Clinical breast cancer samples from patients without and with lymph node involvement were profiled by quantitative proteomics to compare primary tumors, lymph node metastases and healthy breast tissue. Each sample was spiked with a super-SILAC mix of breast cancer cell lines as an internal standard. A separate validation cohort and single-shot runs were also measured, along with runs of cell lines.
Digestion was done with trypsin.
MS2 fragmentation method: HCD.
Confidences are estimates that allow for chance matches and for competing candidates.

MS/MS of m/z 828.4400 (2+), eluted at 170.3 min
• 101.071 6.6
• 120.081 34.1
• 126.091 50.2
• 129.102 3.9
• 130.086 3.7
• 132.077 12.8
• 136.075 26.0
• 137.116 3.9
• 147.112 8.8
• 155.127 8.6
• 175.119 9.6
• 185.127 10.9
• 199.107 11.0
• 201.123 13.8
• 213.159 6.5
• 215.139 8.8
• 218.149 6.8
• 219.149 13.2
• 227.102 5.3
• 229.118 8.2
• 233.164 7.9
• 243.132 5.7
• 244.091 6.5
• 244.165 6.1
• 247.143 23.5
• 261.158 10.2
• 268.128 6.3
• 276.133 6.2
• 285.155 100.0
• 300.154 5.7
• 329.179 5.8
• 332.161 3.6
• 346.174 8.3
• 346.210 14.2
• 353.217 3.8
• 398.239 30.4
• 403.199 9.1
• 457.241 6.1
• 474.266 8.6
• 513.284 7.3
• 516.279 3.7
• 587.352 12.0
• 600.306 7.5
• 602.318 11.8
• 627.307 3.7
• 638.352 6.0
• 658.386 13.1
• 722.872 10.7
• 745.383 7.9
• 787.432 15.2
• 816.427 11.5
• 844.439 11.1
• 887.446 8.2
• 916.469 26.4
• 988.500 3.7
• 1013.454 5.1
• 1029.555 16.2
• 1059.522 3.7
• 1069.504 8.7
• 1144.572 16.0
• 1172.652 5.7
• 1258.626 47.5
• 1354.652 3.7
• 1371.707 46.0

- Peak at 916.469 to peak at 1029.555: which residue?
  The gap amounts to 113.086; the matching residue is leucine or isoleucine (L/I) at residue mass 113.084.

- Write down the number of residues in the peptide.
  The peptide is 14 residues long.

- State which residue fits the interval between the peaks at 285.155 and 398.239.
  Observed 113.084, residue mass 113.084, matched to leucine or isoleucine (L/I).

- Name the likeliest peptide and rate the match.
  [Acetyl]-NKLNDLEEALQQAK
Posterior probability: 0.90

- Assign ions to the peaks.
  Imm-Q	101.071
y(1)-H2O	129.102
y(1)-NH3	130.086
y(1)	147.112
int AL	185.127
y(2)-NH3	201.123
int LE-CO	215.139
y(2)	218.149
int DL	229.118
int LE	243.132
b(2)-NH3	268.128
b(2)	285.155
y(3)-NH3	329.179
y(3)	346.210
b(3)	398.239
y(4)-NH3	457.241
y(4)	474.266
y(5)	587.352
b(5)	627.307
y(6)	658.386
y(7)	787.432
y(8)	916.469
y(9)	1029.555
b(9)	1069.504
y(10)	1144.572
y(11)	1258.626
y(12)	1371.707

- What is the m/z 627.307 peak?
  m/z 627.307 = b(5); the first 5 residues (NKLND), charge 1+.

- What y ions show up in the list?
  y1, y2, y3, y4, y5, y6, y7, y8, y9, y10, y11 and y12.